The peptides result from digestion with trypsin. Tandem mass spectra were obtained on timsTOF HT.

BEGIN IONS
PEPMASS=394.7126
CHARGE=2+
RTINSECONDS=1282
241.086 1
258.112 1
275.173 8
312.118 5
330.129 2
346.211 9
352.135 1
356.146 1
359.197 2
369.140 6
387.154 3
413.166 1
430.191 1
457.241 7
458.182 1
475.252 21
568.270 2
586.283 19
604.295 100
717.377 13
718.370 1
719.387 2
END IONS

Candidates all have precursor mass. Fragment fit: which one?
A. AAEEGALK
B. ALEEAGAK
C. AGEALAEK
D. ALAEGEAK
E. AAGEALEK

Option B. Number of matched b and y ions: 3 for A, 6 for B, 3 for C, 3 for D and 2 for E.

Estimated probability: 99%
Marked peaks: 275.173 [y3] | 312.118 [int EEA-H2O] | 330.129 [int EEA] | 346.211 [y4] | 359.197 [y7++] | 387.154 [int EEAG] | 457.241 [y5-H2O] | 475.252 [y5] | 586.283 [y6-H2O] | 604.295 [y6] | 717.377 [y7]